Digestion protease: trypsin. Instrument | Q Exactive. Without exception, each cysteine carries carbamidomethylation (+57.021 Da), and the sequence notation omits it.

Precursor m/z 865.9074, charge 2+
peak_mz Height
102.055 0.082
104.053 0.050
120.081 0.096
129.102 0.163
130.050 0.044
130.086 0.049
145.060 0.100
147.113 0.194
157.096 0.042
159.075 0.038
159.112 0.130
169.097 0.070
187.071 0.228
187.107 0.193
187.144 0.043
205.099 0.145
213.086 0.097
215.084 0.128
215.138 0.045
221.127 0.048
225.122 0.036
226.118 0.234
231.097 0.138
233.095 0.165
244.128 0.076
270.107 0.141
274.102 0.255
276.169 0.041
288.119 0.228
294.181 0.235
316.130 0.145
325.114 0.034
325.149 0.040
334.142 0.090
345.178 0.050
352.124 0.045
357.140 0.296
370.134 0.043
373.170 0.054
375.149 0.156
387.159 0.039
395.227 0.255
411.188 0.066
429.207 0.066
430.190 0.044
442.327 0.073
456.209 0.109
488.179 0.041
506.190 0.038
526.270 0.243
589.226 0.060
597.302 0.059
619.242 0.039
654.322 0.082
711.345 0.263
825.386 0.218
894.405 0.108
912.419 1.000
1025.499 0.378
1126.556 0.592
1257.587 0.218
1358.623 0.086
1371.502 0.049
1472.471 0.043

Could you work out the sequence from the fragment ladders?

Neutral precursor mass: 1729.800 Da, from m/z 865.9074 at charge 2+.

Take water plus a proton (19.018) as the start and read the y series from the C-terminus:
y1 147.113: +128.095 = K
y2 294.181: +147.068 = F
y3 395.227: +101.046 = T
y4 526.270: +131.043 = M
y5 597.302: +71.032 = A
y6 654.322: +57.020 = G
y7 711.345: +57.023 = G
y8 825.386: +114.041 = N
y9 912.419: +87.033 = S
y10 1025.499: +113.080 = L/I
y11 1126.556: +101.057 = T
y12 1257.587: +131.031 = M
y13 1358.623: +101.036 = T
From the last y ion up to MH+: 372.18 = a stretch that the mass alone does not identify

b fragments, read from the N-terminus, starting with one proton (1.007):
b2 187.107: +186.100 = a gap, perhaps S + V
b3 244.128: +57.021 = G
b4 373.170: +129.042 = E

Putting the steps together: [186.100]GETMTLSNGGAMTFK. This is not a full sequence. L = Leu or Ile.

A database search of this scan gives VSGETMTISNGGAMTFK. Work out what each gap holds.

186.100 Da is VS, whose residues add up to 186.100.
Calculated mass 1729.802 Da; observed 1729.800 Da.

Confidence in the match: 0.99
Annotated peaks: 147.113 -> y1, 294.181 -> y2, 395.227 -> y3, 526.270 -> y4, 597.302 -> y5, 654.322 -> y6, 711.345 -> y7, 825.386 -> y8, 912.419 -> y9, 1025.499 -> y10, 1126.556 -> y11, 1257.587 -> y12, 1358.623 -> y13, 187.107 -> b2, 244.128 -> b3, 373.170 -> b4, 129.102 -> y1-H2O, 130.086 -> y1-NH3, 276.169 -> y2-H2O, 894.405 -> y9-H2O, 169.097 -> b2-H2O, 226.118 -> b3-H2O, 456.209 -> b5-H2O, 159.112 -> a2, 145.060 -> int SG, 159.075 -> int GE-CO, 187.071 -> int GE, 187.144 -> int TI-CO, 205.099 -> int TM-CO, 213.086 -> int ET-H2O, 215.084 -> int TM-H2O, 215.138 -> int TI, 231.097 -> int ET, 233.095 -> int TM, 270.107 -> int GET-H2O, 274.102 -> int SGE, 288.119 -> int GET, 316.130 -> int TMT-H2O, 334.142 -> int TMT, 375.149 -> int SGET, 102.055 -> imm. E, 104.053 -> imm. M, 120.081 -> imm. F